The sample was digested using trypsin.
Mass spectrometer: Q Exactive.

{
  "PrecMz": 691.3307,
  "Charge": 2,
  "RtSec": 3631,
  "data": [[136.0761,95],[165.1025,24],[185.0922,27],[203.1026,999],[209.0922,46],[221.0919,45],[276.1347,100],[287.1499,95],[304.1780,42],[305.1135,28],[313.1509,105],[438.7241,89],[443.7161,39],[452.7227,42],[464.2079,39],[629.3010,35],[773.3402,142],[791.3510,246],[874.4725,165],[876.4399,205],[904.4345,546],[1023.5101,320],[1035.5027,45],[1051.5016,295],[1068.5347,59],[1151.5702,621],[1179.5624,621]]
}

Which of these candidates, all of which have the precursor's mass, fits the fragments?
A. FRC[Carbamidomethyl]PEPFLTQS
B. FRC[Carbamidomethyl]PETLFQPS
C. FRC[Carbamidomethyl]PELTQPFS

Candidate B. Tally of matched b and y ions: 2 for A, 8 for B and 4 for C.

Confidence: near certain
What each peak is:
mz,ion
185.0922,y2-H2O
203.1026,y2
276.1347,internal FQ
287.1499,b2-NH3
304.1780,b2
313.1509,y3-H2O
443.7161,b7-H2O 2+
452.7227,b7 2+
464.2079,b3
773.3402,b6-H2O
791.3510,b6
876.4399,a7
904.4345,b7
1023.5101,a8
1051.5016,b8
1151.5702,a9
1179.5624,b9